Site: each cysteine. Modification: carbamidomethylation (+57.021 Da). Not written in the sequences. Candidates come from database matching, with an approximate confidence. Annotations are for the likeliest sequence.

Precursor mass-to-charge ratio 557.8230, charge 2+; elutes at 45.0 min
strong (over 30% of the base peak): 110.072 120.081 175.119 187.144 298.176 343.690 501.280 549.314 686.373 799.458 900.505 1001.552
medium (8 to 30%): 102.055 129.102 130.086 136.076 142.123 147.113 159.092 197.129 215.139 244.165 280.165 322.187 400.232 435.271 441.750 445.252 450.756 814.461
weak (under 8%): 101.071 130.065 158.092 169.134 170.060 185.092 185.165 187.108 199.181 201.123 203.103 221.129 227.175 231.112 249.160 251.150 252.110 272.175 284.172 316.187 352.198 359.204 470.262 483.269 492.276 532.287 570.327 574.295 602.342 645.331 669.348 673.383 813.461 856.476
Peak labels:
imm H 110.072
imm F 120.081
y1-17 158.092
y1 175.119
internal TT-18 185.092
a2 187.144
b2-18 197.129
internal TT 203.103
b2 215.139
internal IH 251.150
internal HN 252.110
b3-18 298.176
b3 316.187
y2 322.187
y5^2 343.690
internal TIH 352.198
y6^2 400.232
y3 435.271
y7-18^2 441.750
y7^2 450.756
y8-18^2 492.276
y8^2 501.280
y4-17 532.287
y4 549.314
y5-17 669.348
y5 686.373
y6 799.458
y7 900.505
y8 1001.552
Assignment: ITTIHNLFR (0.99)
Mods: none
Molecular formula: C51H83N15O13
Monoisotopic mass: 1113.6295 Da
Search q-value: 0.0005
Source protein: Heparin cofactor 2 (SERPIND1, P05546)
Protein positions: 195-203
Species: Homo sapiens
Measured neutral mass: 1113.631 Da
Peptide ends: one end was not made by the enzyme

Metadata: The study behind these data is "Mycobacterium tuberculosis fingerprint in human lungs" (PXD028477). Species listed for the study: Homo sapiens and Mycobacterium tuberculosis H37Rv. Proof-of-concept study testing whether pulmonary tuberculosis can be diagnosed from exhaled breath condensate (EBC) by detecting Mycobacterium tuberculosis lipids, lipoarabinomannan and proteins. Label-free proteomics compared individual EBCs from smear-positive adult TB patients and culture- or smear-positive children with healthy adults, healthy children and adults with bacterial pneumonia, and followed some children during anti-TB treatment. Conditions of this sample: material: exhaled breath condensate; extract: total protein, trypsin digest. Enzyme: trypsin. Spectrometer: Q Exactive HF-X.